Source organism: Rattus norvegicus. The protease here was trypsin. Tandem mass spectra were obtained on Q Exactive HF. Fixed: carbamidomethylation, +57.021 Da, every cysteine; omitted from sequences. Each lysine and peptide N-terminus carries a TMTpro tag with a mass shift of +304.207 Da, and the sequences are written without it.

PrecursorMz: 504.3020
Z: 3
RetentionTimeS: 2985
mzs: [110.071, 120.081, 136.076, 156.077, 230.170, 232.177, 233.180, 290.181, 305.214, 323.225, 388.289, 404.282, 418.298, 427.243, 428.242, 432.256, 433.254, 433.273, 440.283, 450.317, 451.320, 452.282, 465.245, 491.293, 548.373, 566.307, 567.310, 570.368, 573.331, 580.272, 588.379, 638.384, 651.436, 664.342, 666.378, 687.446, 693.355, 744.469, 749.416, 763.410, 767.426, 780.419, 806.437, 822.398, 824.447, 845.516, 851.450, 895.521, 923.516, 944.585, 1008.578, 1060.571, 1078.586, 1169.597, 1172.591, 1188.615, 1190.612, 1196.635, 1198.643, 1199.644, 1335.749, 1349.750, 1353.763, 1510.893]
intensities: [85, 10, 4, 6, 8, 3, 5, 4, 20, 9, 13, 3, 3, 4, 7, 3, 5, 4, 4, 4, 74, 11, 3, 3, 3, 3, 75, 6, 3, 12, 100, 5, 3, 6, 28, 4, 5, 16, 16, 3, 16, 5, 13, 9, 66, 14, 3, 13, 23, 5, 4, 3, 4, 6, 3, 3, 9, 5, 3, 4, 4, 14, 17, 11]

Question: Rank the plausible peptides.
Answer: FDVTGVHK
Confidence: 99%
Also possible: none in contention

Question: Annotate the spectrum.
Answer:
y(2): 588.379
imm. H: 110.071
b(2): 567.310
y(1): 451.320
b(5): 824.447
b(3): 666.378
b(6): 923.516
cleaved tag: 305.214
b(4): 767.426
b(4)-H2O: 749.416
y(4): 744.469
y(5): 845.516
a(6): 895.521
b(5)-H2O: 806.437
precursor: 1510.893
b(1): 452.282
imm. F: 120.081
y(2)-H2O: 570.368
y(6): 944.585
a(3): 638.384
y(3): 687.446
b(7): 1060.571

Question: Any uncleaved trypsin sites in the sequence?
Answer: No site was missed.

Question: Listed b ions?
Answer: b1, b2, b3, b4, b5, b6 and b7.

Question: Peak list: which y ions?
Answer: y1, y2, y3, y4, y5 and y6.